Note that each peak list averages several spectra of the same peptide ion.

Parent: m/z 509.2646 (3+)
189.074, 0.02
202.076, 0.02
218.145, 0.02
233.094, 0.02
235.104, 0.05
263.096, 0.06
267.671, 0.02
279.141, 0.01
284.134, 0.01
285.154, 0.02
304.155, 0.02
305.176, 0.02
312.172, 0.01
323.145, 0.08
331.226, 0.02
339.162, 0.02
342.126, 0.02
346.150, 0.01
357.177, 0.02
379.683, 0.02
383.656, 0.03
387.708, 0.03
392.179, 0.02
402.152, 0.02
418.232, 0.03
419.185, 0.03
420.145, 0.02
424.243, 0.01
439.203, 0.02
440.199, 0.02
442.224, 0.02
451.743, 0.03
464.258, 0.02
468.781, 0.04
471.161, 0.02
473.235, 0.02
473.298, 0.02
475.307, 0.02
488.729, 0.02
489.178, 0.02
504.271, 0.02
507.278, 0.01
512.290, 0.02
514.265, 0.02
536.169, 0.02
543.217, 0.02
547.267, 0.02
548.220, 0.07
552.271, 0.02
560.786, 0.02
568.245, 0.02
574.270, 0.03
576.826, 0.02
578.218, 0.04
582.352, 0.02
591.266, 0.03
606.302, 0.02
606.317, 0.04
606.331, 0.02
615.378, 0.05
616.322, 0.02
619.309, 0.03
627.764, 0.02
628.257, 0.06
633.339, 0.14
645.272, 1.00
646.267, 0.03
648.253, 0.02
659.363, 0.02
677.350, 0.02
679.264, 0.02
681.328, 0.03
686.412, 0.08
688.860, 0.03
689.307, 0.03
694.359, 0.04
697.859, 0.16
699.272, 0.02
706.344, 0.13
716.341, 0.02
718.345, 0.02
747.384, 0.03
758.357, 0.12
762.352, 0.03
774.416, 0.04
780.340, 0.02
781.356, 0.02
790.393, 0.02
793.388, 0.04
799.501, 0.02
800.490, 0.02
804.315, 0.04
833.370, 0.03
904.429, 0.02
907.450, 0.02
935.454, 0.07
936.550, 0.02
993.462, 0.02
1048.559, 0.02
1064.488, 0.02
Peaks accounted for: y2 (218.145), y3 (331.226), y5 (473.298), y7 (615.378), y8 (686.412), y9 (799.501), y10 (936.550), y10++ (468.781), y11++ (512.290), y15++ (633.339), y16++ (697.859), y16-H2O++ (688.860), b16-H2O++ (681.328), a2 (233.094)
Peptide call: MEGGGASHLAAAAAIAK (confident)
Modified residues: none
Calculated monoisotopic mass: 1524.7719 Da
Bonds covered: 10 of 16
Order not fixed by the main ion series: G3-A6, A16-K17

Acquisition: The sample is from Zea mays. Fragmentation used: CID.